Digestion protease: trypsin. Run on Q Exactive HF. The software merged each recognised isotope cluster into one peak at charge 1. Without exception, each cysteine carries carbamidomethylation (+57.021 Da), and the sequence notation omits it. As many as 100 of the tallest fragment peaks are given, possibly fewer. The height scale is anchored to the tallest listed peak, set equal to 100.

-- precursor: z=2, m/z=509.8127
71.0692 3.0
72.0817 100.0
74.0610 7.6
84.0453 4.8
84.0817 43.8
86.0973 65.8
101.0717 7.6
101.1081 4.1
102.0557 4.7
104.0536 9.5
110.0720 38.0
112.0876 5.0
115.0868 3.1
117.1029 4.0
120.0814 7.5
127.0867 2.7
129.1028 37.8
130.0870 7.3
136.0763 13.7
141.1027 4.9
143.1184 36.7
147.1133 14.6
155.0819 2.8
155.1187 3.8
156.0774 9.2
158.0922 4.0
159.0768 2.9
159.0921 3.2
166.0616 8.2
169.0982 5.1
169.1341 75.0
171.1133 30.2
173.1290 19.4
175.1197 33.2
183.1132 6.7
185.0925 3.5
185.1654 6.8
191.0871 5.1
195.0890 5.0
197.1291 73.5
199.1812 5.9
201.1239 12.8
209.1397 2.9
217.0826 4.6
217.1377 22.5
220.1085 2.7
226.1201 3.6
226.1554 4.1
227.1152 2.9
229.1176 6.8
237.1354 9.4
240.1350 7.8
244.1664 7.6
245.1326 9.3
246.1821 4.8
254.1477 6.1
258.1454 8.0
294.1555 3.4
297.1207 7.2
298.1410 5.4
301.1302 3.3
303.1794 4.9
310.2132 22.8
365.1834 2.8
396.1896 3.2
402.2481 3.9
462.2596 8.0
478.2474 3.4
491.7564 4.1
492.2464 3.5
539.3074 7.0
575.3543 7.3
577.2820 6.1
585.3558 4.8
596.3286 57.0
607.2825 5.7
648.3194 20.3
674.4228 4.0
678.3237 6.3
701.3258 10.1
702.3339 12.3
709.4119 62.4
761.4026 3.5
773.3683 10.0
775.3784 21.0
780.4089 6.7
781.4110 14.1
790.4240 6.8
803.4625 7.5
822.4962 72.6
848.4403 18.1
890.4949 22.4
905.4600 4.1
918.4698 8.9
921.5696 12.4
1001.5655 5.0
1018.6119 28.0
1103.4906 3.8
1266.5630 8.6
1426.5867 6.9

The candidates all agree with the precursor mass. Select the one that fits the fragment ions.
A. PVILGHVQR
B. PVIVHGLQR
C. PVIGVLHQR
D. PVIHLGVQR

Choice A, PVILGHVQR. Count of matched b and y ions: 10 for A, 7 for B, 7 for C and 8 for D.

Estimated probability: 99%
Ion assignments: 72.0817 = imm V | 84.0453 = imm Q-NH3 | 86.0973 = imm L/I | 101.0717 = imm Q | 110.0720 = imm H | 112.0876 = imm R-NH3 | 143.1184 = int(LG-CO) | 158.0922 = y1-NH3 | 169.1341 = a2 | 171.1133 = int(LG) | 175.1197 = y1 | 195.0890 = int(GH) | 197.1291 = b2 | 209.1397 = int(HV-CO) | 237.1354 = int(HV) | 294.1555 = int(GHV) | 303.1794 = y2 | 310.2132 = b3 | 402.2481 = y3 | 539.3074 = y4 | 596.3286 = y5 | 709.4119 = y6 | 822.4962 = y7 | 921.5696 = y8